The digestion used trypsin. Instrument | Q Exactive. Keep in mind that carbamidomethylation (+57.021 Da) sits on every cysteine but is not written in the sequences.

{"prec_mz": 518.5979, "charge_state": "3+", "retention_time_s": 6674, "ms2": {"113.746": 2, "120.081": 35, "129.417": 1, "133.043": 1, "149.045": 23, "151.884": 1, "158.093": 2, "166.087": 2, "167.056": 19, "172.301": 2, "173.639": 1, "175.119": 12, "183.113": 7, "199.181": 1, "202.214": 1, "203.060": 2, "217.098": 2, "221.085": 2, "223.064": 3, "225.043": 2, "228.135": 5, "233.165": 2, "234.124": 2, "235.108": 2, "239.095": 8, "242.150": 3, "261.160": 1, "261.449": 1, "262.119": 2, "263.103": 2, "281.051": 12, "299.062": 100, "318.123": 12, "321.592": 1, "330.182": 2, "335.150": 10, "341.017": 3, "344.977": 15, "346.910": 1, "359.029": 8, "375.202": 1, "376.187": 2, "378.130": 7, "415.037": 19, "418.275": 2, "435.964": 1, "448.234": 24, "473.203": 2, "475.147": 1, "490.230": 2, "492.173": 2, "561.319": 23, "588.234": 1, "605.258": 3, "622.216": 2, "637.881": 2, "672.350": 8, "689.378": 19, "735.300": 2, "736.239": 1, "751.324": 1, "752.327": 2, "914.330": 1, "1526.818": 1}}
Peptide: LNFDDFLQIICR 99%
Mods: only the fixed ones | Precursor mass error: +0.7 ppm | Bond coverage: 10 of 11 | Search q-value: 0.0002
Annotation: 120.081 immonium F, 133.043 immonium C(cam), 158.093 y1-NH3, 175.119 y1, 228.135 b2, 318.123 y2-NH3, 335.150 y2, 375.202 b3, 376.187 internal DFL, 378.130 internal FDD, 448.234 y3, 473.203 b4-NH3, 490.230 b4, 492.173 internal NFDD, 561.319 y4, 588.234 b5-NH3, 605.258 b5, 672.350 y5-NH3, 689.378 y5, 735.300 b6-NH3, 752.327 b6